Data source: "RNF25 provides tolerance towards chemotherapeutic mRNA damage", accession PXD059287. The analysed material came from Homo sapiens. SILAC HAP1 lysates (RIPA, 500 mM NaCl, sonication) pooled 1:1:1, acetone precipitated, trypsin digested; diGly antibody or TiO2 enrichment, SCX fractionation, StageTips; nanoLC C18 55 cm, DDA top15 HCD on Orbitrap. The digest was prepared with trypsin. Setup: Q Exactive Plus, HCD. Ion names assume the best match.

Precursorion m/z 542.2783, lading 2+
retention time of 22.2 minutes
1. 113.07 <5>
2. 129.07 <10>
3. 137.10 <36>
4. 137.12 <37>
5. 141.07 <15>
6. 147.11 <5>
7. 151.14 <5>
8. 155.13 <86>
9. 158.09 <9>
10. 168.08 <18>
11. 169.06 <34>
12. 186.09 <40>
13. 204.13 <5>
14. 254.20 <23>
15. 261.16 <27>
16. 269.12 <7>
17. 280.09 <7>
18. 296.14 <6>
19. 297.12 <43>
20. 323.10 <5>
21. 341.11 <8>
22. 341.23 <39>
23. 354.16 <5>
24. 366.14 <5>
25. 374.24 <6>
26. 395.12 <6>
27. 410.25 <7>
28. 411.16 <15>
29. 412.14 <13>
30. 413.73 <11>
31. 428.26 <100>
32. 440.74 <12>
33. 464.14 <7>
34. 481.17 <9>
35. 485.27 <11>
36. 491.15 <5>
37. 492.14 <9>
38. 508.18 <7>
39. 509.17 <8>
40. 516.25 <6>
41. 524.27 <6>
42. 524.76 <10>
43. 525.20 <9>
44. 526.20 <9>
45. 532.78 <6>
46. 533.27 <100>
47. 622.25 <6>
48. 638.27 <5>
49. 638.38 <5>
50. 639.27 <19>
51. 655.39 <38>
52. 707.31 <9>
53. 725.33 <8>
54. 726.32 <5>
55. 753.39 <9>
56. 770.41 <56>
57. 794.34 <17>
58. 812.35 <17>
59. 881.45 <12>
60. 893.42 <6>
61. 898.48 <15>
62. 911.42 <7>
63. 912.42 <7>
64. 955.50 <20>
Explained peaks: 155.13 y_1 +K[Label:13C(6)15N(2)], 254.20 y_2 +V, 341.23 y_3 +S, 428.26 y_4 +S, 655.39 y_6 +NL, 770.41 y_7 +D, 898.48 y_8 +Q, 955.50 y_9 +G, 186.09 b_2 +QG, 137.12 y_1-18, 410.25 y_4-18, 753.39 y_7-17, 881.45 y_8-17, 440.74 y_8-18^2+, 168.08 b_2-18, 169.06 b_2-17, 296.14 b_3-18, 297.12 b_3-17, 411.16 b_4-18, 412.14 b_4-17, 525.20 b_5-18, 639.27 b_6-17, 725.33 b_7-18, 812.35 b_8-18, 911.42 b_9-18, 158.09 a_2, 533.27 parent-18^2+, 912.42 b_9-18 13C
Peptide: QGQDNLSSVK[Label:13C(6)15N(2)]
Chance of being right: 99%
PTMs: a heavy SILAC label on K10
Elemental formula: C37[13C]6H74N12[15N]2O18
Theoretical neutral mass: 1082.5448 Da
Error: -2.5 ppm
Species: Homo sapiens